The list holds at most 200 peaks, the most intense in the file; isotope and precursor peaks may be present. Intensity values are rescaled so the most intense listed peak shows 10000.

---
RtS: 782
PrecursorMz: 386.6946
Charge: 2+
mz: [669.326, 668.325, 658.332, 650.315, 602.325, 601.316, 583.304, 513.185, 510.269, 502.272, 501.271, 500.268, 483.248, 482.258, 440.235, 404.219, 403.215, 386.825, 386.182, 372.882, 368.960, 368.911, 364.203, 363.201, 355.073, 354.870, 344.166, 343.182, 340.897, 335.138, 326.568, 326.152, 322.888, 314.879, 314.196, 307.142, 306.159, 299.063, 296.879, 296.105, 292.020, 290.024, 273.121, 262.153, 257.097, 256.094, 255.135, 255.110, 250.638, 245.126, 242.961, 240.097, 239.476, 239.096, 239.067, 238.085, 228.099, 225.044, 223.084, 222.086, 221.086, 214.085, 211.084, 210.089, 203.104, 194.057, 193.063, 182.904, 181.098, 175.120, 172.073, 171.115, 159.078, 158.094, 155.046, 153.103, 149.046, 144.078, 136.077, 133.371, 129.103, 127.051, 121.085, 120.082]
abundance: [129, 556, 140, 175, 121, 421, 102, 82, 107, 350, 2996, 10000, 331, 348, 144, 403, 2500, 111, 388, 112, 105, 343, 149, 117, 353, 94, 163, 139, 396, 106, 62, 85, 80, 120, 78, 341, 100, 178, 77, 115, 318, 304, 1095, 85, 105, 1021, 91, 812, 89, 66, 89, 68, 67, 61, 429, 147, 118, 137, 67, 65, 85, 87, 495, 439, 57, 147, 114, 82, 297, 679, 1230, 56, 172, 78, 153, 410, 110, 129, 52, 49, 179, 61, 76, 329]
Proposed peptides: {"NGTPPMR": "99%"}
Precursor error: +6.3 ppm
Matched intensity: 69%
Cleavages seen: 6 of 6
Source protein: Splicing factor 3B subunit 1 (SF3B1, O75533)
Residues: 506-512
Species: Homo sapiens
Residues the ladder does not order: none
Peak annotations: 144.078 (a(2)), 155.046 (b(2)-NH3), 158.094 (y(1)-NH3), 159.078 (int GT), 172.073 (b(2)), 175.120 (y(1)), 245.126 (a(3)), 250.638 (y(4)^2), 255.110 (b(3)-H2O), 256.094 (b(3)-NH3), 257.097 (b(3)-NH3 13C), 273.121 (b(3)), 306.159 (y(2)), 403.215 (y(3)), 404.219 (y(3) 13C), 482.258 (y(4)-H2O), 500.268 (y(4)), 501.271 (y(4) 13C), 502.272 (y(4) 13C2), 583.304 (y(5)-H2O), 601.316 (y(5)), 602.325 (y(5) 13C), 658.332 (y(6))

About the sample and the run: The origin of the sample is Homo sapiens. Enzyme: trypsin. The experiment used HCD for fragmentation.